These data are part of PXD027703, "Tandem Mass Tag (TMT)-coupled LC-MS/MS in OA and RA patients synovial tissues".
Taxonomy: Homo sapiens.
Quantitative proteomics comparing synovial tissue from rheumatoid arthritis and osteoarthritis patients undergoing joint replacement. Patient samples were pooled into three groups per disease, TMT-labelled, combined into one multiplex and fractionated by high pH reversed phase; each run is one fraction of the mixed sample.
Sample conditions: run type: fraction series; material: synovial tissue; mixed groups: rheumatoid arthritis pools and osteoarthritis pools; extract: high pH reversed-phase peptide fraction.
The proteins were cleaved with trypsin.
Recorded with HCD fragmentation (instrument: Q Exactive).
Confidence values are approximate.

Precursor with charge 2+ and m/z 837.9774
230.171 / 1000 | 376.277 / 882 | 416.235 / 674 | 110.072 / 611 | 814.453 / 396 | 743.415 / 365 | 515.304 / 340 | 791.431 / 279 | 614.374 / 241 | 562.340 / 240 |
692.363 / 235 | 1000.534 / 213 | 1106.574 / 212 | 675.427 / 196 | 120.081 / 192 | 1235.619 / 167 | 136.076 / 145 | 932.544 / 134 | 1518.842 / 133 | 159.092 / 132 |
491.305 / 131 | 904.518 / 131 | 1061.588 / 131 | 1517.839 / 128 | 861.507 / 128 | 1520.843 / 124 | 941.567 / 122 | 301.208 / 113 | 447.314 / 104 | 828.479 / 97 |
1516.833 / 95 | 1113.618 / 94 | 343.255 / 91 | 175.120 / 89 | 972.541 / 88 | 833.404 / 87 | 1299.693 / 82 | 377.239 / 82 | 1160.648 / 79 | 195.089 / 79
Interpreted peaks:
| m/z | ion |
|---|---|
| 159.092 | immonium W |
| 230.171 | cleaved tag |
| 301.208 | b1 |
| 376.277 | y1 |
| 416.235 | b2 |
| 491.305 | y2 |
| 515.304 | b3 |
| 562.340 | y3 |
| 614.374 | b4 |
| 675.427 | y4 |
| 743.415 | b5 |
| 814.453 | b6 |
| 861.507 | y5 |
| 932.544 | y6 |
| 972.541 | a7 |
| 1000.534 | b7 |
| 1061.588 | y7 |
| 1113.618 | b8 |
| 1160.648 | y8 |
| 1299.693 | b10 |
Possible sequences:
* (+229.16)-ADVVEAWIADK(+229.16) (0.99)
Mods: a TMT 6/10/11-plex tag on the N-terminus and a TMT 6/10/11-plex tag on K11; Calculated monoisotopic mass: 1673.9394 Da; Error: +0.5 ppm; Measured neutral mass: 1673.940 Da; Order taken from the database: none